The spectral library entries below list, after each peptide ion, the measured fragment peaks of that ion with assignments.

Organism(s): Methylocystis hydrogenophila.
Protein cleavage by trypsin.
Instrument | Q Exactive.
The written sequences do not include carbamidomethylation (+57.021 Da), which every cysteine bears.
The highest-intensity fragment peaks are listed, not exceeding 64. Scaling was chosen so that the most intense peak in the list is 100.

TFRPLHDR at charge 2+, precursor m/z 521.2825
72.08 8
74.06 5 a1+
84.04 7
84.08 20
86.10 48 immonium L/I
101.07 5
102.06 5
110.07 26 immonium H
112.09 10 immonium R-NH3
113.07 6
115.09 9
120.08 5 immonium F
129.10 26
130.09 7
136.08 7
141.10 15
143.12 5
147.11 14
149.04 6
155.08 7
158.09 6 y1-NH3+
167.06 11
169.10 14
171.11 5
175.12 100 y1+
181.11 5
205.06 6
209.10 7
218.15 17
219.08 6
221.13 19 a2+
226.12 6
249.12 7 b2+
272.17 9
288.20 7
290.15 14 y2+
299.06 23
301.06 28
346.98 6
388.71 6 y6-NH3++
405.22 20 b3+
417.03 11
430.23 10
434.23 7 b7++
486.24 28
491.26 9
499.27 38
512.22 5
512.28 17 p-H2O++
512.77 31 p-NH3++
523.26 9 y4-NH3+
543.27 21
586.79 5
637.34 32 y5+
674.35 5
752.42 11 b6+
776.42 5 y6-NH3+
789.40 5
803.39 9
860.43 5
867.45 43 b7+
874.43 14
885.46 6
903.49 5
Assignment confidence: 90%

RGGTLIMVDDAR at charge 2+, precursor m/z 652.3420
102.06 1
104.05 2 immonium M
110.07 17
112.09 2 immonium R-NH3
113.07 1
116.07 2
120.08 4
129.10 15
130.09 4
136.08 6
141.10 2
143.12 2
147.11 5
157.10 3
157.11 4 y1-H2O+
157.13 2
158.09 4 y1-NH3+
159.09 1
161.13 2
169.10 3
171.11 2
175.12 16 y1+
185.09 1
186.12 1
187.07 1 DA internal
187.11 1
187.14 1 TL-CO internal
201.12 3
203.12 2
215.14 3 TL internal
225.10 8
229.13 3 y2-NH3+
240.13 1
246.16 100 y2+
324.19 4
359.19 1
361.18 14 y3+
432.25 7
533.29 1
598.37 4 b6+
630.33 4
634.33 3
635.31 3
642.83 7
643.83 22 p-NH3++
706.32 1 y6+
719.36 2
729.41 4 b7+
819.40 1 y7+
828.46 1
864.47 9
926.47 1
943.50 13 b9+
986.54 3
1041.50 6 b10-NH3+
1058.53 56 b10+
1078.57 3
1129.57 3 b11+
1147.57 6 y11+
1165.61 3
1244.63 3
Assignment confidence: 99%

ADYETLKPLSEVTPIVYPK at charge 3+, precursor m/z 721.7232
159.08 8 a2+
175.12 19
183.15 21 PL-CO internal
187.07 15 b2+
187.14 9
191.12 11
201.12 9 LS internal
211.14 19 PL internal
213.09 8 ET-H2O internal
226.15 8 y2-H2O+
231.10 8 ET internal
244.17 48 y2+
251.10 23
265.12 11 YE-CO internal
293.11 20 YE internal
310.21 24 PIV internal
350.13 15 b3+
358.72 44 y6++
361.22 21
394.16 10 YET internal
407.23 35 y3+
409.25 9
411.26 9 VTPI internal
427.22 9 PLSE internal
445.28 9
473.28 17 PIVY internal
490.26 31
503.24 15
506.30 17 y4+
555.31 12
562.21 9 b5-H2O+
574.33 7
580.22 8
616.32 18
619.38 10 y5+
627.33 8 PLSEVT internal
653.33 73
654.31 19
665.32 9
671.88 8 y12++
672.37 12
675.29 11 b6-H2O+
693.31 10 b6+
716.43 100 y6+
735.93 13 y13++
782.37 45
802.39 35
812.39 10
817.48 46 y7+
843.00 9 y15++
883.42 49
907.52 7 y16++
915.48 17
916.56 17
934.42 23
959.53 10
970.44 42
1030.50 62
1132.63 14 y10+
1133.52 10
1193.57 12
1229.60 8 b11-H2O+
1247.61 26 b11+
1342.76 39 y12+
Assignment confidence: 99%

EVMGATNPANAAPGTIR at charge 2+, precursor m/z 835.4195
175.12 4 y1+
183.11 3
189.07 4 MG internal
201.12 13 a2+
211.11 4 b2-H2O+
212.10 3 NP internal
216.10 2 TN internal
229.12 14 b2+
230.11 2 GAT internal
255.13 2
260.11 5 MGA internal
283.14 2 NPA internal
288.20 2 y2+
326.15 2
342.15 7 b3-H2O+
343.14 5
344.16 1 GATN internal
354.18 1 PANA internal
357.18 3
360.16 2 b3+
361.15 3 MGAT internal
389.15 4
399.17 12 b4-H2O+
417.18 4 b4+
425.21 2 PANAA internal
442.21 2
446.27 2 y4+
457.18 3
458.17 3
460.22 3 a5+
470.21 5 b5-H2O+
475.20 4
484.27 8 y10++
488.22 5 b5+
526.30 3 y5-NH3+
541.29 2 y11++
543.33 48 y5+
553.25 2
571.26 6 b6-H2O+
589.26 3 b6+
614.36 19 y6+
640.28 2
658.28 1
667.29 2
668.27 3
685.29 3 b7-H2O+
685.40 14 y7+
703.31 3 b7+
712.36 2 y15-H2O++
712.85 2 y15-NH3++
721.37 2 y15++
799.44 15 y8+
817.91 2
870.48 8 y9+
950.51 4 y10-NH3+
967.53 100 y10+
1064.56 2 y11-NH3+
1081.58 26 y11+
1165.60 2 y12-NH3+
1182.62 27 y12+
1193.60 1
1253.67 5 y13+
1310.68 14 y14+
1441.72 7 y15+
Assignment confidence: 99%

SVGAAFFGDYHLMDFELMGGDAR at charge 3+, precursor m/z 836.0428
175.12 22 y1+
185.13 10
187.11 64 b2+
191.12 8
200.10 27 GAA internal
213.12 10
226.12 8 b3-H2O+
244.13 78 b3+
246.16 100 y2+
251.15 8 HL internal
269.12 11
270.14 8
287.17 18 a4+
297.16 24 b4-H2O+
301.13 12 YH internal
315.17 27 b4+
319.18 13
320.12 9 FGD internal
347.17 13 GAAF internal
351.17 9
358.21 8 a5+
368.19 32 b5-H2O+
386.21 13 b5+
473.18 11 GDYH internal
475.23 53 y5+
515.26 10 b6-H2O+
586.26 15
592.25 8
606.27 42 y6+
620.25 12
719.35 44 y7+
733.33 16
734.34 8
746.33 20
746.84 16
767.31 14
827.87 20 y14++
838.35 10
848.39 22 y8+
913.90 32 y16++
931.53 10
951.44 10
966.41 18
979.41 10
987.43 58 y17++
988.92 12
995.46 52 y9+
1060.96 51 y18++
1079.50 16
1096.48 39 y19++
1110.49 50 y10+
1126.47 8
1127.47 8
1132.00 9 y20++
1151.51 9 y21-H2O++
1160.51 84 y21++
1210.53 7
1241.53 90 y11+
1325.56 10
1354.62 68 y12+
1491.68 32 y13+
1654.75 14
1655.73 9
1826.77 15 y16+
Assignment confidence: 99%

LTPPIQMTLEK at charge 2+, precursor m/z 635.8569
102.06 2 immonium E
120.08 1
126.06 1
129.10 6 y1-H2O+
130.09 4 y1-NH3+
142.12 3
147.11 8 y1+
152.11 2
169.13 2
171.11 1
183.15 3 PI-CO internal
187.14 9 a2+
211.14 1 PI internal
215.14 5 b2+
240.13 1
258.15 3 y2-H2O+
276.16 3 y2+
308.20 2 PPI internal
339.20 1 PIQ internal
436.26 2 PPIQ internal
480.26 13 y8++
519.79 1 y9-H2O++
520.29 1 y9-H2O++ M+1
528.79 100 y9++
567.29 1 PPIQM internal
621.33 2 y5+
668.34 2 PPIQMT internal
732.36 1 y6-NH3+
749.39 4 y6+
763.42 1 b7-H2O+
781.43 4 b7+
862.47 3 y7+
910.47 6
928.48 1
959.52 14 y8+
1056.58 16 y9+
Assignment confidence: 99%